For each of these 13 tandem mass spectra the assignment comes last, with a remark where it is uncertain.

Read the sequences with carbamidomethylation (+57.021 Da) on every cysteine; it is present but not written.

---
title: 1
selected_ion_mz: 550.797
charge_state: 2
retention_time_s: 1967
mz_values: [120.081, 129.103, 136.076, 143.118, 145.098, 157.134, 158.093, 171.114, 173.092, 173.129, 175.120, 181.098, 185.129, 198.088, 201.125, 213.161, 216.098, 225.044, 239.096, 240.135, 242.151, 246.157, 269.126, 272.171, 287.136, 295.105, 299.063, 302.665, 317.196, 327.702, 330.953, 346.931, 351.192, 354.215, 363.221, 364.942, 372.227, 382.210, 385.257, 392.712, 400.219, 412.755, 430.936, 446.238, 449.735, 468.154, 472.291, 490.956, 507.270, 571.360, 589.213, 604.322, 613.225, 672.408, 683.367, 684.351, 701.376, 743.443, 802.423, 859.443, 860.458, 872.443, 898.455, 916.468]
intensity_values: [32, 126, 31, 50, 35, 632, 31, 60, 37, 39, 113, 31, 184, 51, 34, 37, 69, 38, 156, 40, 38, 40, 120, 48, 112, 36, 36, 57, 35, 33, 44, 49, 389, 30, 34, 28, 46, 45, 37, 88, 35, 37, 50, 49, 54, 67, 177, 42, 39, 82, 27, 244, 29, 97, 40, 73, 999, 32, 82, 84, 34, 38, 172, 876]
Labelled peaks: y(1)+ (175.120), y(4)+ (507.270), y(5)+ (604.322), y(5)++ (302.665), y(6)+ (701.376), y(6)++ (351.192), y(7)+ (802.423), y(8)+ (859.443), y(9)+ (916.468), b(2)+ (185.129), b(3)+ (242.151), b(5)+ (400.219), y(1)-NH3+ (158.093), y(6)-NH3+ (684.351), y(7)-H2O++ (392.712), y(9)-H2O+ (898.455), y(9)-H2O++ (449.735), b(5)-H2O+ (382.210), a(2)+ (157.134), a(5)+ (372.227), internal IG-CO (143.118), internal IG (171.114), internal GGT-H2O (198.088), internal GGT (216.098), imm(F) (120.081)
Peptide call: AIGGTPPAFNR, probability 99%
Calculated monoisotopic mass: 1099.5774 Da

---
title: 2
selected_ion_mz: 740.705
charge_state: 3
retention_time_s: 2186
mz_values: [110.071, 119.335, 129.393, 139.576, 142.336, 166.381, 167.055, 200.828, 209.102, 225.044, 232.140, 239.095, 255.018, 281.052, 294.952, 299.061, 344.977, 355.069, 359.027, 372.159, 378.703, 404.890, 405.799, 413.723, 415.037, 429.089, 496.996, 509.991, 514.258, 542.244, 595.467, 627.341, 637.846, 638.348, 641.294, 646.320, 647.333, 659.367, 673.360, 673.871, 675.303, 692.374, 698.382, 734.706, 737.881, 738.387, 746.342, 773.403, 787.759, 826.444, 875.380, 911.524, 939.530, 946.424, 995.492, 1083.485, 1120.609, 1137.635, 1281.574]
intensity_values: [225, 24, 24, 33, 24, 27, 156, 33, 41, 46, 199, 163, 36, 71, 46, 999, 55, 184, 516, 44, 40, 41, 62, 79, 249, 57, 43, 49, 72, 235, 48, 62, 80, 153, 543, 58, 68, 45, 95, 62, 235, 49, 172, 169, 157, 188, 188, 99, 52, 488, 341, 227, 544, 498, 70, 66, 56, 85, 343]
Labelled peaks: y(2)+ (232.140), y(6)+ (675.303), y(7)+ (746.342), y(8)+ (875.380), y(9)+ (946.424), y(10)+ (1083.485), y(10)++ (542.244), y(12)+ (1281.574), y(12)++ (641.294), b(4)+ (514.258), b(5)+ (627.341), b(6)+ (698.382), b(7)+ (826.444), b(7)++ (413.723), b(8)+ (939.530), b(10)+ (1137.635), b(11)++ (637.846), b(12)++ (673.360), b(13)++ (737.881), b(14)++ (773.403), b(10)-NH3+ (1120.609), a(8)+ (911.524), parent-H2O+++ (734.706), internal HA (209.102), imm(H) (110.071), b(13)++ M+1 (738.387)
Peptide call: LREDIAQIPTHAEAGEQEGR, probability 99%
Calculated monoisotopic mass: 2219.0931 Da

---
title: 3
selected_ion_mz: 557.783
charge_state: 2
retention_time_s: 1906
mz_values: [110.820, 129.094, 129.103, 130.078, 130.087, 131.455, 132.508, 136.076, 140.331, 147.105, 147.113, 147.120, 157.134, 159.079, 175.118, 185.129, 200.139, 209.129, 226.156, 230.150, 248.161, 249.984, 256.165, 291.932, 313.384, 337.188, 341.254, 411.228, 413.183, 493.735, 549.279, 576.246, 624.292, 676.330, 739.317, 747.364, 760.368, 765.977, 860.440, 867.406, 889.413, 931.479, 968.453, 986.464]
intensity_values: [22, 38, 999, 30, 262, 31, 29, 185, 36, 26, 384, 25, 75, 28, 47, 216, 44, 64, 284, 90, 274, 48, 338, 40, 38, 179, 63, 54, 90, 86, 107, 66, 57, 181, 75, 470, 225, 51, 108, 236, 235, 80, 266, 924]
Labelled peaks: y(1)+ (147.113), y(2)+ (248.161), y(3)+ (411.228), y(5)+ (760.368), y(6)+ (889.413), y(7)+ (986.464), y(7)++ (493.735), b(2)+ (226.156), b(6)+ (867.406), b(7)+ (968.453), y(1)-H2O+ (129.103), y(1)-NH3+ (130.087), y(2)-H2O+ (230.150), b(2)-NH3+ (209.129), b(3)-H2O+ (337.188), internal PEW (413.183), internal PEWY (576.246), imm(Y) (136.076)
Peptide call: KPEWYYTK, probability 99%
Calculated monoisotopic mass: 1113.5495 Da

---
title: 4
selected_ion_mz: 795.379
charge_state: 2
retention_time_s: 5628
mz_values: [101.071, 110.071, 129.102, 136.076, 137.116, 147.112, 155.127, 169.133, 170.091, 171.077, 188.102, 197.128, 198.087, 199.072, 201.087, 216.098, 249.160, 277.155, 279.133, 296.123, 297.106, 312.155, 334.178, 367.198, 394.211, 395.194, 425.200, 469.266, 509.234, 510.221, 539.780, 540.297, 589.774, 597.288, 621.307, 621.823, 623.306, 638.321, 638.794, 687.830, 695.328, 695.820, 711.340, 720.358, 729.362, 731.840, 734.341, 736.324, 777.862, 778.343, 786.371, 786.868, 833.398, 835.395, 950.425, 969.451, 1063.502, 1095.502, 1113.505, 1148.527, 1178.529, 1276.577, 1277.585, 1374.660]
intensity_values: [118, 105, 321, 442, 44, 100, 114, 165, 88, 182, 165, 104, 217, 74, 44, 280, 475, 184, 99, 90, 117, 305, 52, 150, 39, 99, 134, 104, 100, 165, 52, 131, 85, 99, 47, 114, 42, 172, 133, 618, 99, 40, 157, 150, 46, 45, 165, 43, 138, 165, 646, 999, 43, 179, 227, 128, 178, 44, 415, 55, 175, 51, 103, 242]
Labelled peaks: y(2)+ (297.106), y(3)+ (425.200), y(5)+ (597.288), y(6)+ (734.341), y(7)+ (835.395), y(8)+ (950.425), y(9)+ (1063.502), y(10)+ (1178.529), y(10)++ (589.774), y(11)+ (1277.585), y(12)+ (1374.660), y(12)++ (687.830), b(2)+ (216.098), b(2)-H2O+ (198.087), b(2)-NH3+ (199.072), b(3)-NH3+ (296.123), b(4)-H2O+ (394.211), b(4)-NH3+ (395.194), b(5)-H2O+ (509.234), b(5)-NH3+ (510.221), b(6)-NH3+ (623.306), b(11)-NH3+ (1148.527), b(12)-H2O++ (638.321), b(13)-NH3++ (720.358), a(1)+ (101.071), a(2)+ (188.102), parent-H2O++ (786.371), parent-NH3++ (786.868), internal PV-CO (169.133), internal PV (197.128), internal PVD (312.155), imm(H) (110.071), imm(Y) (136.076)
Peptide call: QSPVDIDTHTAKYD, probability 99%
Calculated monoisotopic mass: 1588.7369 Da

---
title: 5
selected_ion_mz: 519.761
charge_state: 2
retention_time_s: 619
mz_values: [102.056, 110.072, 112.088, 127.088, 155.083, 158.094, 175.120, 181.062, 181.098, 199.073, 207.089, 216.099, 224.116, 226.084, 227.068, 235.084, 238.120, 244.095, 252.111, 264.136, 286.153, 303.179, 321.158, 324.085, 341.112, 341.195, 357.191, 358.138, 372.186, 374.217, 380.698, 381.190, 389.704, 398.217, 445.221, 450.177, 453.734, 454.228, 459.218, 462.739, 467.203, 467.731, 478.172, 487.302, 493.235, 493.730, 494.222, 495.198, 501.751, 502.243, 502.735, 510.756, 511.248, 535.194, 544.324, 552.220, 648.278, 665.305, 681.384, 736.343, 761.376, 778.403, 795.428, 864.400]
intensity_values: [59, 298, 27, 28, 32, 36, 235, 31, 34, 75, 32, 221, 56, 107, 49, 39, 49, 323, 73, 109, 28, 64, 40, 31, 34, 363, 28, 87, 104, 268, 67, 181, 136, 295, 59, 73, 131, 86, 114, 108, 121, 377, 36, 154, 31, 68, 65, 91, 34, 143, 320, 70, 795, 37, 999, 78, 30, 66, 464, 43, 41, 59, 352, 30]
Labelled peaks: y(1)+ (175.120), y(2)+ (303.179), y(3)+ (374.217), y(4)+ (487.302), y(5)+ (544.324), y(6)+ (681.384), y(6)++ (341.195), y(7)+ (795.428), y(7)++ (398.217), y(8)++ (462.739), b(2)+ (244.095), b(3)+ (358.138), b(4)+ (495.198), b(5)+ (552.220), b(6)+ (665.305), b(7)+ (736.343), b(8)+ (864.400), y(1)-NH3+ (158.094), y(2)-NH3+ (286.153), y(3)-NH3+ (357.191), y(7)-NH3+ (778.403), y(7)-NH3++ (389.704), y(8)-H2O++ (453.734), y(8)-NH3++ (454.228), b(2)-H2O+ (226.084), b(2)-NH3+ (227.068), b(3)-NH3+ (341.112), b(4)-NH3+ (478.172), b(5)-NH3+ (535.194), b(6)-NH3+ (648.278), a(2)+ (216.099), a(4)+ (467.203), parent-H2O++ (510.756), parent-NH3++ (511.248), internal NH-CO (224.116), internal NH (252.111), imm(E) (102.056), imm(H) (110.072), imm(R-NH3) (112.088)
Peptide call: NENHGIAQR, probability 99%
Calculated monoisotopic mass: 1037.5003 Da

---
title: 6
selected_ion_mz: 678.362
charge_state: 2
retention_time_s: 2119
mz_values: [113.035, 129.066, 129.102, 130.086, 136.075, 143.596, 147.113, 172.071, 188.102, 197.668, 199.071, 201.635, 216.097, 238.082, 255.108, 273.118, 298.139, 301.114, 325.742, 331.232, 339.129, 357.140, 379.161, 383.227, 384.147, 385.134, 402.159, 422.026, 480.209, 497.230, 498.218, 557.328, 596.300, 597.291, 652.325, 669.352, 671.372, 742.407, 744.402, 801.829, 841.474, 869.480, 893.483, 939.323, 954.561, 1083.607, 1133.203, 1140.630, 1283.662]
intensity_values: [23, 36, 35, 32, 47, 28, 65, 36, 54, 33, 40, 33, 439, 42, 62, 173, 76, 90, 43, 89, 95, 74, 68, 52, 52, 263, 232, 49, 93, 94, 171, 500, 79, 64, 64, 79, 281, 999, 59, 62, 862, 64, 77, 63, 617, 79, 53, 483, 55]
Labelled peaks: y(1)+ (147.113), y(3)+ (331.232), y(5)+ (557.328), y(6)+ (671.372), y(7)+ (742.407), y(8)+ (841.474), y(9)+ (954.561), y(10)+ (1083.607), y(11)+ (1140.630), b(2)+ (216.097), b(3)+ (273.118), b(4)+ (402.159), y(1)-H2O+ (129.102), y(1)-NH3+ (130.086), b(2)-NH3+ (199.071), b(3)-H2O+ (255.108), b(4)-H2O+ (384.147), b(4)-NH3+ (385.134), b(5)-H2O+ (497.230), b(5)-NH3+ (498.218), b(6)-H2O+ (596.300), b(6)-NH3+ (597.291), a(2)+ (188.102), parent-H2O++ (669.352), internal NG (172.071), internal PEA (298.139), internal NGE (301.114)
Peptide call: TNGELVANPEALK, probability 99%
Calculated monoisotopic mass: 1354.7092 Da

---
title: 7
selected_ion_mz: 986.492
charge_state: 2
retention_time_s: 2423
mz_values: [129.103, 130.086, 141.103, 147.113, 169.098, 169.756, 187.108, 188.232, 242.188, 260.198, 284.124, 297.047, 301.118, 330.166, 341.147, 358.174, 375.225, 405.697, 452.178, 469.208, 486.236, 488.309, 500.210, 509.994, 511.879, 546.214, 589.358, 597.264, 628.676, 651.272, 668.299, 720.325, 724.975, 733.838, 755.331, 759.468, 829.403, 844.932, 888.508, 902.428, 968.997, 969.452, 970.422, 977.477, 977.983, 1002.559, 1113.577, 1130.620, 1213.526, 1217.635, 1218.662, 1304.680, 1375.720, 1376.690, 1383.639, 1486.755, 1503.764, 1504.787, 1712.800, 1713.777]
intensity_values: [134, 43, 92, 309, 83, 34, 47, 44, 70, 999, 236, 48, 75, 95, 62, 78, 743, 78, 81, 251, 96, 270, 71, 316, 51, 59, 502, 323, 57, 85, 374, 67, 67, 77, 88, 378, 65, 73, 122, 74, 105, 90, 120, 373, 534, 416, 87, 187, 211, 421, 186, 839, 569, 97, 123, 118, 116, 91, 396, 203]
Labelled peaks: y(1)+ (147.113), y(2)+ (260.198), y(3)+ (375.225), y(4)+ (488.309), y(5)+ (589.358), y(7)+ (759.468), y(8)+ (888.508), y(9)+ (1002.559), y(10)+ (1130.620), y(11)+ (1217.635), y(12)+ (1304.680), y(13)+ (1375.720), y(14)+ (1503.764), y(16)++ (844.932), y(17)++ (902.428), b(2)+ (169.098), b(3)+ (284.124), b(4)+ (341.147), b(5)+ (469.208), b(6)+ (597.264), b(7)+ (668.299), b(8)+ (755.331), b(10)+ (970.422), b(12)+ (1213.526), b(14)+ (1383.639), b(17)+ (1712.800), y(1)-H2O+ (129.103), y(1)-NH3+ (130.086), y(2)-H2O+ (242.188), y(10)-NH3+ (1113.577), y(14)-NH3+ (1486.755), b(5)-NH3+ (452.178), b(7)-NH3+ (651.272), a(2)+ (141.103), parent-H2O++ (977.477), parent-NH3++ (977.983), internal N(deam)GQ (301.118), internal TID (330.166)
Peptide call: PAN(deam)GQQASSQNEGLTIDLK, probability 99%
Calculated monoisotopic mass: 1970.9545 Da

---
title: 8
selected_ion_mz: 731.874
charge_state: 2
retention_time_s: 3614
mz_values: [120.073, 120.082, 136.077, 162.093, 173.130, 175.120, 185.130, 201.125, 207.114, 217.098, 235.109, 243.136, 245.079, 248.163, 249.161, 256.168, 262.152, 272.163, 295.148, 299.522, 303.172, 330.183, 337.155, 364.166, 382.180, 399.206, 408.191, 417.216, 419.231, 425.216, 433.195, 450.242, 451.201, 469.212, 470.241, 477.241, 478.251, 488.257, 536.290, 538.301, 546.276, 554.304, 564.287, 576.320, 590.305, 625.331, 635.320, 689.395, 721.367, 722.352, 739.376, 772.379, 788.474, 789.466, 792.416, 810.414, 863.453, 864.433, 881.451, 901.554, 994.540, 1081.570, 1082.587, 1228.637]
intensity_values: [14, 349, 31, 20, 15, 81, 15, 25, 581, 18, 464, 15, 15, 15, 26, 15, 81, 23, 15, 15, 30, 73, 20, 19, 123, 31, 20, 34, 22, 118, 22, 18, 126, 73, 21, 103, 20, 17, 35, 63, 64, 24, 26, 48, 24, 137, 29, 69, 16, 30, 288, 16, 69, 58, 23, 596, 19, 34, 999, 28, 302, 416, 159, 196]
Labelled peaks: y(1)+ (175.120), y(2)+ (262.152), y(3)+ (425.216), y(4)+ (538.301), y(5)+ (625.331), y(6)+ (739.376), y(7)+ (810.414), y(8)+ (881.451), y(9)+ (994.540), y(10)+ (1081.570), y(11)+ (1228.637), b(2)+ (235.109), b(3)+ (382.180), b(4)+ (469.212), y(3)-NH3+ (408.191), y(6)-H2O+ (721.367), y(6)-NH3+ (722.352), y(8)-NH3+ (864.433), b(2)-H2O+ (217.098), b(3)-H2O+ (364.166), b(4)-H2O+ (451.201), b(5)-H2O+ (564.287), b(6)-H2O+ (635.320), a(2)+ (207.114), internal SL-CO (173.130), internal LA (185.130), internal SL (201.125), internal LAA (256.168), internal SLA (272.163), internal FF (295.148), internal FSLA (419.231), imm(F) (120.082), imm(Y) (136.077)
Peptide call: SFFSLAANSLYSR, probability 99%
Calculated monoisotopic mass: 1461.7252 Da

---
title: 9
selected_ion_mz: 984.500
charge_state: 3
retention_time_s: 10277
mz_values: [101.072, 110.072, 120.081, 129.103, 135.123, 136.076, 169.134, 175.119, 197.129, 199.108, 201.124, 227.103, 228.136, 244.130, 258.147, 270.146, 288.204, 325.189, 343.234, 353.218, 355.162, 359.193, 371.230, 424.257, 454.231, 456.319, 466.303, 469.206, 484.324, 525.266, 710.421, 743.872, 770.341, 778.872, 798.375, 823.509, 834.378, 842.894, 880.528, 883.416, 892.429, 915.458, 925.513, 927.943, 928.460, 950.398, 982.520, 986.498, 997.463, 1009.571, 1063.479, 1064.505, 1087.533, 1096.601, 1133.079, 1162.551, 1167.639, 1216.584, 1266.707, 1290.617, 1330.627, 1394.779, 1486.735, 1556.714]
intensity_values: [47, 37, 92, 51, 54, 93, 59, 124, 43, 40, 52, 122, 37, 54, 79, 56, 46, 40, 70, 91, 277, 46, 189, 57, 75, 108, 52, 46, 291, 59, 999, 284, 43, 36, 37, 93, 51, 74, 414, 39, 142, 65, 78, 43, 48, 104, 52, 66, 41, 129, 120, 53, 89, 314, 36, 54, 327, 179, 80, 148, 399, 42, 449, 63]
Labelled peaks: y(1)+ (175.119), y(2)+ (288.204), y(4)+ (484.324), y(6)+ (710.421), y(7)+ (823.509), y(8)+ (880.528), y(9)+ (1009.571), y(10)+ (1096.601), y(11)+ (1167.639), y(12)+ (1266.707), y(13)+ (1394.779), b(4)+ (359.193), b(9)+ (915.458), b(10)+ (986.498), b(11)+ (1087.533), b(12)+ (1216.584), b(13)+ (1330.627), b(15)+ (1556.714), b(15)++ (778.872), b(16)++ (842.894), b(17)++ (892.429), b(18)++ (927.943), b(21)++ (1064.505), b(3)-H2O+ (270.146), b(16)-NH3++ (834.378), b(17)-H2O++ (883.416), internal PV-CO (169.134), internal PV (197.129), internal PE-CO (199.108), internal SL (201.124), internal PE (227.103), internal QV (228.136), internal VAS (258.147), internal PEQ (355.162), internal PEQV (454.231), internal NPEQ (469.206), internal PEQVA (525.266), imm(Q) (101.072)
Peptide call: SSLAEEAARATENPEQVASEGLPEPVLR as its M+1 isotope, probability 90%
Calculated monoisotopic mass: 2949.4680 Da

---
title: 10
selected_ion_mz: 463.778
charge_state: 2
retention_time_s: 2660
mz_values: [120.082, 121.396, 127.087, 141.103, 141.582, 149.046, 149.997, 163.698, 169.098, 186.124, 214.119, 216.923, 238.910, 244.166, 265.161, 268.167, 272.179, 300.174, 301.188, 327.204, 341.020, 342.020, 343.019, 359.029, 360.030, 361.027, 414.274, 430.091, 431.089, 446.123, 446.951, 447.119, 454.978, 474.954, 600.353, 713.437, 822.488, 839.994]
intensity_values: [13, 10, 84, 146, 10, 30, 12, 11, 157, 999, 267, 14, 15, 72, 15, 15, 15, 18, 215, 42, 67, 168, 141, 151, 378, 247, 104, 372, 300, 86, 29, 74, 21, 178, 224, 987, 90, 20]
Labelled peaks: y(2)+ (244.166), y(3)+ (301.188), y(4)+ (414.274), y(5)+ (600.353), y(6)+ (713.437), b(2)+ (214.119), b(3)+ (327.204), a(2)+ (186.124), internal IGP (268.167), internal IW-CO (272.179), internal IW (300.174)
Peptide call: NVIWIGPK, probability 99%
Calculated monoisotopic mass: 925.5385 Da

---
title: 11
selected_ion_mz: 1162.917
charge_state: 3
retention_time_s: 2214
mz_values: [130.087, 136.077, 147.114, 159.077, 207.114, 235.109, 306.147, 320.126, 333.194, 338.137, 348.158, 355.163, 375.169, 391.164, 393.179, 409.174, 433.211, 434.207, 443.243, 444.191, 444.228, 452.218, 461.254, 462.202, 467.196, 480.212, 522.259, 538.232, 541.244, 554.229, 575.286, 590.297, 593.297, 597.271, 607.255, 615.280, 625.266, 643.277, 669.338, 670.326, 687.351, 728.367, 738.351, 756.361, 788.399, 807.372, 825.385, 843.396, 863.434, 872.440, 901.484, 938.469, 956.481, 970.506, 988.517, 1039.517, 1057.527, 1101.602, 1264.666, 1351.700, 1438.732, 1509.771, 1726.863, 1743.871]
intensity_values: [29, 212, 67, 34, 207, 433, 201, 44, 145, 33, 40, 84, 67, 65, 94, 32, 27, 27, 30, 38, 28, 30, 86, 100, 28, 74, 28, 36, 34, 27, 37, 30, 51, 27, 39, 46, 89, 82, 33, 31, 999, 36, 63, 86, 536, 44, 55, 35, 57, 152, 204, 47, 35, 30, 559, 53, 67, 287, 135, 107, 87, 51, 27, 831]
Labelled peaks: y(1)+ (147.114), y(2)+ (333.194), y(3)+ (461.254), y(4)+ (590.297), y(5)+ (687.351), y(6)+ (788.399), y(7)+ (901.484), y(8)+ (988.517), y(9)+ (1101.602), y(10)+ (1264.666), y(11)+ (1351.700), y(12)+ (1438.732), y(13)+ (1509.771), y(1)-NH3+ (130.087), y(3)-H2O+ (443.243), y(3)-NH3+ (444.228), y(5)-H2O+ (669.338), y(5)-NH3+ (670.326), y(8)-H2O+ (970.506), b(17)-NH3+ (1726.863), internal AS (159.077), internal YA-CO (207.114), internal YA (235.109), internal YAA (306.147), internal SSY-H2O (320.126), internal SSY (338.137), internal PEQ (355.163), internal YAAS (393.179), internal ASSY (409.174), internal EQW (444.191), internal PEQW (541.244), imm(Y) (136.077)
Peptide call: AKAGVETTTPSKQSN(deam)NKYAASSYLSLTPEQWK, probability 35% / AKAGVETTTPSKQ(deam)SNNKYAASSYLSLTPEQWK, probability 20% / AKAGVETTTPSKQSNN(deam)KYAASSYLSLTPEQWK, probability 15% / AKAGVETTTPSKQSNNKYAASSYLSLTPEQWK as its M+1 isotope, probability 15%

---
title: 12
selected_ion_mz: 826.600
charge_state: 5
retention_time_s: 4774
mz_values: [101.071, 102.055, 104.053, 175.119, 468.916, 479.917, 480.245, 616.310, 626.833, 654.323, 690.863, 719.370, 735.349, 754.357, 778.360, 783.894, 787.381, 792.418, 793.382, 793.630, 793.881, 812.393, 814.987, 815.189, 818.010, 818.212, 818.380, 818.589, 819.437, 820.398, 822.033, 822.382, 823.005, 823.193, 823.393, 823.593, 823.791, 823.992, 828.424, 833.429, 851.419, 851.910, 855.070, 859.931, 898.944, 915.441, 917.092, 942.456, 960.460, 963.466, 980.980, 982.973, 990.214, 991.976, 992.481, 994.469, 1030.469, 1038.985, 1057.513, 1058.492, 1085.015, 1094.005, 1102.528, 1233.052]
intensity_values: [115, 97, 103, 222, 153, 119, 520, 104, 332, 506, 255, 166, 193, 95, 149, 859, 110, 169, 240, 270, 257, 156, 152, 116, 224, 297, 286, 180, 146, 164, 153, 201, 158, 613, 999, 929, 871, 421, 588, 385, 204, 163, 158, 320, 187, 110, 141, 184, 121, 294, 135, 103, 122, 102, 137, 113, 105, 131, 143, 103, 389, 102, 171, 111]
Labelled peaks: y(1)+ (175.119), y(11)+++ (468.916), y(15)++ (859.931), y(16)+++ (616.310), y(17)++ (980.980), y(17)+++ (654.323), y(20)++ (1102.528), y(20)+++ (735.349), y(21)+++ (778.360), y(23)+++ (855.070), y(25)+++ (917.092), y(36)^5 (815.189), b(8)++ (480.245), b(11)++ (626.833), b(12)++ (690.863), b(13)++ (719.370), b(13)+++ (479.917), b(14)++ (783.894), b(15)++ (833.429), b(16)++ (898.944), b(17)++ (963.466), b(18)++ (991.976), b(20)++ (1085.015), b(23)+++ (823.393), y(13)-NH3++ (787.381), y(15)-NH3++ (851.419), y(16)-NH3++ (915.441), y(20)-NH3++ (1094.005), b(8)-NH3+ (942.456), b(18)-H2O++ (982.973), parent-H2O^5 (823.005), parent-NH3^5 (823.193), imm(Q) (101.071), imm(E) (102.055), imm(M) (104.053), b(18)++ M+1 (992.481)
Peptide call: GRRPQYSNPPVQGEVMEGADNQGAGEQGRPVRQNMYR, probability 90%
Calculated monoisotopic mass: 4127.9515 Da

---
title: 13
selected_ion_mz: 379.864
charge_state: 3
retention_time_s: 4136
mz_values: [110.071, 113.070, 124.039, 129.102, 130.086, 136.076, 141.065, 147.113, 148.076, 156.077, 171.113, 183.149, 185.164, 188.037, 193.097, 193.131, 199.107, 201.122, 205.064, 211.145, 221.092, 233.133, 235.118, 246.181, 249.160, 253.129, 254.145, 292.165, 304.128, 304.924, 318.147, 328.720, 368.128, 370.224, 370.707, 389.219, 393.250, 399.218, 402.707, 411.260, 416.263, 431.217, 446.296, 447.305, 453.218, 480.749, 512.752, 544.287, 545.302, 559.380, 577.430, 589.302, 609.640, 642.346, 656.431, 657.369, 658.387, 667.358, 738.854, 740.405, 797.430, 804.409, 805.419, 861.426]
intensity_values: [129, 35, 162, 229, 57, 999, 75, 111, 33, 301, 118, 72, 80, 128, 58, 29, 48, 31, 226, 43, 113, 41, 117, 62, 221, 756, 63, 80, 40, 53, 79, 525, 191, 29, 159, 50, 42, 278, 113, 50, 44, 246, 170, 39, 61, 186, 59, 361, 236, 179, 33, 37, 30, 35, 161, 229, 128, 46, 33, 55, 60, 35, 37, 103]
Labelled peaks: y(1)+ (156.077), y(2)+ (253.129), y(4)+ (544.287), y(5)+ (657.369), y(6)+ (804.409), y(6)++ (402.707), y(7)+ (861.426), y(7)++ (431.217), y(8)++ (512.752), y(2)-H2O+ (235.118), y(6)-CH4SO+ (740.405), y(6)-CH4SO++ (370.707), y(7)-CH4SO+ (797.430), y(7)-CH4SO++ (399.218), y(8)-CH4SO++ (480.749), a(2)+ (249.160), internal YG-CO (193.097), internal GM(ox) (205.064), internal YG (221.092), internal YK (292.165), internal GM(ox)I (318.147), internal YGM(ox) (368.128), internal YKP (389.219), imm(H) (110.071), imm(Y) (136.076)
Peptide call: LYGM(ox)IYKPH, probability 85% / LYGM(ox)LYKPH, probability 15%
I/L variants: identical fragment masses.
Calculated monoisotopic mass: 1136.5689 Da

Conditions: Organism: Homo sapiens. Fragmentation: HCD.